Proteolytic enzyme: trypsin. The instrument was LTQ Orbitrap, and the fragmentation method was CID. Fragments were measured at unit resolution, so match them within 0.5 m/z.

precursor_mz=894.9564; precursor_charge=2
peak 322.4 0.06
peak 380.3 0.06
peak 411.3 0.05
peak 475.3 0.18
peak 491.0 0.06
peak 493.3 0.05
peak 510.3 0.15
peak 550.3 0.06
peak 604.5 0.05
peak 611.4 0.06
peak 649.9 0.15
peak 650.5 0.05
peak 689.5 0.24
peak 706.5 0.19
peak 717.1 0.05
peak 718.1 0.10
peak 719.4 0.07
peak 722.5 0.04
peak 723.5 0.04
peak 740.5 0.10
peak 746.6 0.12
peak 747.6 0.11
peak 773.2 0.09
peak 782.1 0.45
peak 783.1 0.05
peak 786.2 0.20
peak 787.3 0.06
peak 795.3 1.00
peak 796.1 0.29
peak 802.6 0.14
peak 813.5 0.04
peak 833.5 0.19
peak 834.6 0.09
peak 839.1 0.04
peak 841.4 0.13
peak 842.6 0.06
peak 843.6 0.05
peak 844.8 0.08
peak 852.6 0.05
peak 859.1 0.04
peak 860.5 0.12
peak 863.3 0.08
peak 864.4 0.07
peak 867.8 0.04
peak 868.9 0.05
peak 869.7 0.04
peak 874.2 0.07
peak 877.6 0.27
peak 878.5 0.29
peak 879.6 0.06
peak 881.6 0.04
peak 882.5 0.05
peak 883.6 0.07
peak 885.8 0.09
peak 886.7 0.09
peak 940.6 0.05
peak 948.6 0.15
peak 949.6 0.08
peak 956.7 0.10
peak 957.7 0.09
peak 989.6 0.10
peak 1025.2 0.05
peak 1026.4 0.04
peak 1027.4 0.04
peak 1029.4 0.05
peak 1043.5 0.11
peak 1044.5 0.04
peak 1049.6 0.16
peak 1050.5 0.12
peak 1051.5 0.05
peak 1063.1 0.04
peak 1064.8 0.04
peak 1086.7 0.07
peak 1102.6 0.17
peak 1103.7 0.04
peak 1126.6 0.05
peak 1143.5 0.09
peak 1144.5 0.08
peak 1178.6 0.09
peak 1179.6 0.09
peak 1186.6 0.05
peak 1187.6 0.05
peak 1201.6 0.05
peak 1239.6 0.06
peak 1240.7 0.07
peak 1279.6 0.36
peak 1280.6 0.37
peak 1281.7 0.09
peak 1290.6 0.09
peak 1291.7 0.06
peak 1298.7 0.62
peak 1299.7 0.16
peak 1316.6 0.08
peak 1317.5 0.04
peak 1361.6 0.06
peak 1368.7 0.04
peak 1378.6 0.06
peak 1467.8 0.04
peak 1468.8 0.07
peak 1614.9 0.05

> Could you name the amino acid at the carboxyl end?
That is arginine (R).

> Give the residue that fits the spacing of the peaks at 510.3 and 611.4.
With a residue mass of 101.0, threonine (T) matches the gap of 101.1.

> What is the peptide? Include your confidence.
#1 AEPLVTETDSPVEVFR | confident, 99%

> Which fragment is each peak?
322.4 → y2
411.3 → b4
510.3 → b5
550.3 → y4
611.4 → b6
722.5 → b7-H2O
740.5 → b7
746.6 → y6 or y13^2
795.3 → y14^2
833.5 → y7
834.6 → y7 M+1
841.4 → b8
842.6 → b8 M+1
885.8 → p-H2O^2
948.6 → y8
949.6 → y8 M+1
956.7 → b9
1043.5 → b10
1044.5 → b10 M+1
1049.6 → y9
1050.5 → y9 M+1
1178.6 → y10
1239.6 → b12
1279.6 → y11
1361.6 → y12-NH3
1368.7 → b13
1378.6 → y12
1467.8 → b14
1614.9 → b15

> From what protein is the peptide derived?
Neurensin-2 (Nrsn2, Q5HZK2), residues 147 to 162.

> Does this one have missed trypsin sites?
None were missed.

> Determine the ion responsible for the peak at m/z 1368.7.
You are looking at b13 at m/z 1368.7, which corresponds to the first 13 residues (AEPLVTETDSPVE), charge 1+.